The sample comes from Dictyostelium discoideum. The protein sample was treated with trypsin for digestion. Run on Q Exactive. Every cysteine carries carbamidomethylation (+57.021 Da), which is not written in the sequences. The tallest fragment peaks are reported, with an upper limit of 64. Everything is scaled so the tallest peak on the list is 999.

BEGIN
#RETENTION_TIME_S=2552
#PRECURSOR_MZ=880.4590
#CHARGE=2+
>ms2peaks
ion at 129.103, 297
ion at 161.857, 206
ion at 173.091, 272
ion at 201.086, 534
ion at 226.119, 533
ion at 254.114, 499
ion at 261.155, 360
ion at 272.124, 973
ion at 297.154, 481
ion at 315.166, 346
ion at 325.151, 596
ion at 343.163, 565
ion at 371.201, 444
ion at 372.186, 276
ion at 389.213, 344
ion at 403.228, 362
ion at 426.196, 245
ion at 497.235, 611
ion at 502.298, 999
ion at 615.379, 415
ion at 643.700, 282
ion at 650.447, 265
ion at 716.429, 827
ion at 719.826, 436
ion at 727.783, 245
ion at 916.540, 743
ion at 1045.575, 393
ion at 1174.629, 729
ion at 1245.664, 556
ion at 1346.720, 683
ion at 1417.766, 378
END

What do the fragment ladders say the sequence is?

In neutral form, the 2+ precursor at m/z 880.4590 has a mass of 1758.903 Da.

The y-ion series, read from the C-terminus, with a start of 19.018 (water plus a proton):
y2 261.155: +242.137 = tentatively E + L/I, or K + N, order unknown
y3 389.213: +128.058 = Q
y4 502.298: +113.085 = L/I
y5 615.379: +113.081 = L/I
y6 716.429: +101.050 = T
y8 916.540: +200.111 = tentatively L/I + S, or T + V, order unknown
y9 1045.575: +129.035 = E
y10 1174.629: +129.054 = E
y11 1245.664: +71.035 = A
y12 1346.720: +101.056 = T
y13 1417.766: +71.046 = A
Last y -> MH+ (whole peptide): 342.14 = a gap, not read here

From a start of one proton (1.007), the b ions read from the N-terminal end:
b2 201.086: +200.079 = tentatively A + E, order unknown
b3 272.124: +71.038 = A
b4 343.163: +71.039 = A

These singly charged ions give only part of the sequence: <gap 200.079>AAATAEE<gap 200.111>TLLQ<gap 242.137>. Leu and Ile weigh the same, so both are written L.

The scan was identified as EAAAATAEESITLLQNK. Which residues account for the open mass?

200.079 = EA (calculated 200.080)
200.111 = SI (calculated 200.116)
242.137 = NK (calculated 242.138)
Peptide mass: 1758.900 Da (calculated).

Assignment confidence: 0.99
Peak identities: 129.103 y1-H2O, 173.091 a2, 201.086 b2, 254.114 b3-H2O, 261.155 y2, 272.124 b3, 315.166 a4, 325.151 b4-H2O, 343.163 b4, 371.201 y3-H2O, 372.186 y3-NH3, 389.213 y3, 497.235 b6-H2O, 502.298 y4, 615.379 y5, 716.429 y6, 916.540 y8, 1045.575 y9, 1174.629 y10, 1245.664 y11, 1346.720 y12, 1417.766 y13